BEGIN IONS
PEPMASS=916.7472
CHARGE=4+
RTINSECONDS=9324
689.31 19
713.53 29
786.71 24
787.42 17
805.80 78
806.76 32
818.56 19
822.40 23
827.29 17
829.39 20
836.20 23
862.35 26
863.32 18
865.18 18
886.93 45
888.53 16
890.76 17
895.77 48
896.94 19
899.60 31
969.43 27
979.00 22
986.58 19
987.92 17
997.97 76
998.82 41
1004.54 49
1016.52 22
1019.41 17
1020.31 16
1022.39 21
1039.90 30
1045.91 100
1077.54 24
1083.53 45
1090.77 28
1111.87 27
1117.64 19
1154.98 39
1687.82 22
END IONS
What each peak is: none
Leading candidate: no reliable match
Observed mass: 3662.960 Da

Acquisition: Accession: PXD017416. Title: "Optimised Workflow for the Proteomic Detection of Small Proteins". The sample was obtained from Bacillus subtilis subsp. subtilis str. 168. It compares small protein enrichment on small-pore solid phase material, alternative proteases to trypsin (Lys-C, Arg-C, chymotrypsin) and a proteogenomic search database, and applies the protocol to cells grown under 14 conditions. The proteins had been digested by trypsin. The experiment used CID for fragmentation. Fragment m/z values are accurate only to about 0.5.